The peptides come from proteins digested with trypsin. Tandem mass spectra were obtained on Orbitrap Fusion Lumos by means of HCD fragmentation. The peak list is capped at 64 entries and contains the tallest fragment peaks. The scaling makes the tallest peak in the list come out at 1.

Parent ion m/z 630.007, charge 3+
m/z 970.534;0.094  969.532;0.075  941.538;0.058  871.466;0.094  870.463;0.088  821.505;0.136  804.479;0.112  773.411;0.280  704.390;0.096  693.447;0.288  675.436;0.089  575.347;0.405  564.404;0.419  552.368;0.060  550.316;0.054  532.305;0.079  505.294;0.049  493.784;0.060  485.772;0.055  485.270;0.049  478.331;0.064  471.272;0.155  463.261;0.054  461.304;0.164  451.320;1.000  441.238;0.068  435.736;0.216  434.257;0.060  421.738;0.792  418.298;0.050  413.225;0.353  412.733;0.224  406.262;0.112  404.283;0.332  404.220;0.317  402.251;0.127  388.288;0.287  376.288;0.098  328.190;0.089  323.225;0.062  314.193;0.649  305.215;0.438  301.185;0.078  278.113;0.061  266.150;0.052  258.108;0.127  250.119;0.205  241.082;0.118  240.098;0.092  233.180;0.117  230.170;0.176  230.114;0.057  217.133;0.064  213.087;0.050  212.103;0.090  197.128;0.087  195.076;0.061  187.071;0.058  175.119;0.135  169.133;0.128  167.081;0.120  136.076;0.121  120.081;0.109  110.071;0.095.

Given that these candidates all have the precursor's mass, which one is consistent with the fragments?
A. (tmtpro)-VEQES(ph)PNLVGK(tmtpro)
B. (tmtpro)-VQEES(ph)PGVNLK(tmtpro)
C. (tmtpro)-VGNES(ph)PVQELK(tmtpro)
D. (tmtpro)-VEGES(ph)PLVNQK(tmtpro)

Answer: C, (tmtpro)-VGNES(ph)PVQELK(tmtpro). b and y ions that find a matching peak: 2 for A, 3 for B, 8 for C and 2 for D.

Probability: 0.99
Peak annotations:
305.215,intact tag
376.288,a(1)
402.251,y(4)-H2O++
404.283,b(1)
451.320,y(1)
461.304,b(2)
564.404,y(2)
575.347,b(3)
675.436,y(3)-H2O
693.447,y(3)
704.390,b(4)
773.411,b(5)-H3PO4
804.479,y(4)-NH3
821.505,y(4)
870.463,b(6)-H3PO4
871.466,b(6)-H3PO4 isotope
969.532,b(7)-H3PO4